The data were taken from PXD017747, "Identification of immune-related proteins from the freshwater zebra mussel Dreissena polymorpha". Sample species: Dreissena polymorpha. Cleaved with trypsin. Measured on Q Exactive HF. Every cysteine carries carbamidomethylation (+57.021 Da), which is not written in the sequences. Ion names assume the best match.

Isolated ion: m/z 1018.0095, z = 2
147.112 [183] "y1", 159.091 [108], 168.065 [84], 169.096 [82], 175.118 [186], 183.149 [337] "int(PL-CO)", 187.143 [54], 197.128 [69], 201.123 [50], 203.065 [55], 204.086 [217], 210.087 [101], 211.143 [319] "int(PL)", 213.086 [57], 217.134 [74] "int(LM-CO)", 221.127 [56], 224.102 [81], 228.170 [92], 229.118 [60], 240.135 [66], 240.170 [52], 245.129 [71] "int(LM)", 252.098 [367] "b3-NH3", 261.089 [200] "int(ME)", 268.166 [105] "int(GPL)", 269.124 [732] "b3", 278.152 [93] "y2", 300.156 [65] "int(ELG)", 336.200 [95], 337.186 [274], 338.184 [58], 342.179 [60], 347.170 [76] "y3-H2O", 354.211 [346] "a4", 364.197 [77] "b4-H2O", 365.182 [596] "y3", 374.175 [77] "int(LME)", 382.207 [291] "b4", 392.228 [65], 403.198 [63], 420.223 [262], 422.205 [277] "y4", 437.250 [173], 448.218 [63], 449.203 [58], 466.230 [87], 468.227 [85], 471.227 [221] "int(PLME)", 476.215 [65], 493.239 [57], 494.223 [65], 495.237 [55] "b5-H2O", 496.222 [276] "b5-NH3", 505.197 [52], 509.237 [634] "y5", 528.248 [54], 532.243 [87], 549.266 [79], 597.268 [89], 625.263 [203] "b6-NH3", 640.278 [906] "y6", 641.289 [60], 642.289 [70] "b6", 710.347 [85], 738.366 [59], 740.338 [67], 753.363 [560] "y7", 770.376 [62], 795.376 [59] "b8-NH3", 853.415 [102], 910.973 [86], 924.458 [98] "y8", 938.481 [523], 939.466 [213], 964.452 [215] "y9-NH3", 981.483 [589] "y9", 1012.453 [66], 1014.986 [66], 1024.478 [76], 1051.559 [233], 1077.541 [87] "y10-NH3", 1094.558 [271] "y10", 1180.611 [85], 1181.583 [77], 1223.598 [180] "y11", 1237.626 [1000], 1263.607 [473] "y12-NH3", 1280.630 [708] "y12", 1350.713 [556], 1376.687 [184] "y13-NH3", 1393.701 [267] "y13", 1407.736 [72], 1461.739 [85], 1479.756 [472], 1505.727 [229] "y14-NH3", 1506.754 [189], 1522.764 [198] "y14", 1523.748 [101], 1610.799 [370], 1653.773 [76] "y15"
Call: NGPLMELGEIGK(+43.01)IMSGSMK (90%)
PTMs: carbamylation on K12; Theoretical neutral mass: 2033.9948 Da; Neutral mass: 2034.004 Da; Residues the ladder does not order: N1-P3